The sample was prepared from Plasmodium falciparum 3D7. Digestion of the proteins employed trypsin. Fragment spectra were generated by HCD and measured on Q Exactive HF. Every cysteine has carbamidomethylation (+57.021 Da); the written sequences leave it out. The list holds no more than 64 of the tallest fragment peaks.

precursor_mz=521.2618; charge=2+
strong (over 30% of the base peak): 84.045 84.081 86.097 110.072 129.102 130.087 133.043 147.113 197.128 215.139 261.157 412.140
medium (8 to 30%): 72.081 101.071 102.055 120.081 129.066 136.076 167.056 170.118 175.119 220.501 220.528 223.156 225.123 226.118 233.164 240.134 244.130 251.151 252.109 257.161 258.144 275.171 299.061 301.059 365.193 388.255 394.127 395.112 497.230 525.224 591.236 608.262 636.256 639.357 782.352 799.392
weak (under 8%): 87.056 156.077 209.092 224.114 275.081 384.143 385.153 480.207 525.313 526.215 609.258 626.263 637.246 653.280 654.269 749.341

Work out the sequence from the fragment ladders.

Charge 2+ and m/z 521.2618 put the neutral mass of the precursor at 1040.509 Da.

y ions read from the C-terminal end; the starting point is water plus a proton (19.018):
y1 147.113: +128.095 = K
y2 275.171: +128.058 = Q
y3 388.255: +113.084 = L/I
y4 525.313: +137.058 = H
y5 639.357: +114.044 = N
y6 799.392: +160.035 = C(+57.02)
From the final y ion to the whole peptide (MH+): 242.12 = possibly E + L/I, or K + N

Sequence with mass gaps: <242.12>CNHLQK. Leu and Ile weigh the same, so both are written L.

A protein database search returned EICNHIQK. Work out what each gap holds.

EI accounts for the 242.12 gap (calc. 242.127).
The peptide's calculated mass is 1040.507 Da.

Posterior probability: 0.99
Explained peaks: 84.045 immonium E-H2O; 84.081 immonium K-NH3; 86.097 immonium L/I; 87.056 immonium N; 101.071 immonium Q; 102.055 a1; 110.072 immonium H; 129.102 y1-H2O; 130.087 y1-NH3; 133.043 immonium C(cam); 147.113 y1; 215.139 a2; 225.123 b2-H2O; 257.161 y2-H2O; 258.144 y2-NH3; 275.171 y2; 365.193 internal NHI; 385.153 b3-H2O; 388.255 y3; 412.140 internal CNH; 525.224 internal ICNH; 525.313 y4; 636.256 b5-H2O; 637.246 b5-NH3; 639.357 y5; 654.269 b5; 749.341 b6-H2O; 782.352 y6-NH3; 799.392 y6